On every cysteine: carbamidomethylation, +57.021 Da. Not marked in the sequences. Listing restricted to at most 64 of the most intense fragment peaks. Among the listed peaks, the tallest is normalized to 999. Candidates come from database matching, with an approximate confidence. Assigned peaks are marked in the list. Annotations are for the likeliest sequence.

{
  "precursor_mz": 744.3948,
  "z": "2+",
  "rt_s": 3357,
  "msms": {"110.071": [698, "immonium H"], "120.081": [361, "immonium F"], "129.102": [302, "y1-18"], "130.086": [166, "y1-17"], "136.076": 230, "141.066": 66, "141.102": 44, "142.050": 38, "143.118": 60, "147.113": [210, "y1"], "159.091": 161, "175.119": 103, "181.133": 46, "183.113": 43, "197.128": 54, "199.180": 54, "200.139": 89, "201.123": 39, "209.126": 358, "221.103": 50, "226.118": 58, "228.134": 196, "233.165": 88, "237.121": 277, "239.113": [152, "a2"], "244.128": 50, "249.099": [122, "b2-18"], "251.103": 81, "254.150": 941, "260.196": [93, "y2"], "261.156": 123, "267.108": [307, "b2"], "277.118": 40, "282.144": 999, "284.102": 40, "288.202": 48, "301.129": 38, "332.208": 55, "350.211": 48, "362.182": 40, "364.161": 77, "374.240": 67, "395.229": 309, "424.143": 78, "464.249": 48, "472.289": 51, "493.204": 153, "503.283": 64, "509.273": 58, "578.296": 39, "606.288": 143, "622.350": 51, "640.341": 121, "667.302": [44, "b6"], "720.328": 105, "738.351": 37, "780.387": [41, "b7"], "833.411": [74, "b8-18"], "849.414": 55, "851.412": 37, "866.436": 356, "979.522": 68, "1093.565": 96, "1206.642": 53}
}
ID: HETGELLATFELK
Posterior probability: 75%
Next best: other (prob. 25%)
Observed mass: 1486.775 Da

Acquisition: Derived from Escherichia coli. The enzyme used for digestion was trypsin. Data were collected with HCD fragmentation on Q Exactive.